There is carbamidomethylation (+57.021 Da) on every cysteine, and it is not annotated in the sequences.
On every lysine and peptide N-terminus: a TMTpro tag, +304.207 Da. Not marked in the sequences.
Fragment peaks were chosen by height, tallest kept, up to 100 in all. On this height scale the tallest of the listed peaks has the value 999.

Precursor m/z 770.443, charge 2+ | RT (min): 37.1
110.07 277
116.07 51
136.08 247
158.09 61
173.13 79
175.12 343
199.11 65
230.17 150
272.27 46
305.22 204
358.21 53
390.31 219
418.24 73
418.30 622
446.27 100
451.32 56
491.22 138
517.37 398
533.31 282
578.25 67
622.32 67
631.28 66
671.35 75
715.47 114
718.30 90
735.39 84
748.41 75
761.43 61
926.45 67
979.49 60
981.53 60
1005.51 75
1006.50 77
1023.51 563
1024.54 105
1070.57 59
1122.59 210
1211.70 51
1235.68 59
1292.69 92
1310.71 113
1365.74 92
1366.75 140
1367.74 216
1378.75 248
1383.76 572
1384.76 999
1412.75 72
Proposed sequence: LVPTYESASIR 99%
PTMs: only the fixed ones; Elemental formula: C63[13C]7H115N15[15N]2O21; Calculated mass: 1538.8629 Da; Explained intensity: 48%; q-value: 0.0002; Protein: Choline O-acetyltransferase (Chat, Q03059); Location: 443-453; Organism: Mus musculus
Peak assignments:
418.30 → b1
1023.51 → y9
517.37 → b2
175.12 → y1
533.31 → y5
136.08 → imm. Y
390.31 → a1
1122.59 → y10
305.22 → tag ion
491.22 → int PTYE
715.47 → b4
446.27 → y4
1005.51 → y9-H2O
578.25 → int PTYES
926.45 → y8
199.11 → int PT
761.43 → precursor-H2O^2+
158.09 → y1-NH3
358.21 → y3-NH3

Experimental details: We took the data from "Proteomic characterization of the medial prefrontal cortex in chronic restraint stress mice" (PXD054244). Sample: Mus musculus. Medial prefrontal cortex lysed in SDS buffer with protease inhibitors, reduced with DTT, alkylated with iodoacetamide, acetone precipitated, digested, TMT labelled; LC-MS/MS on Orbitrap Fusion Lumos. Sample conditions: material: medial prefrontal cortex. The proteins underwent trypsin digestion. Acquisition instrument: Orbitrap Fusion Lumos.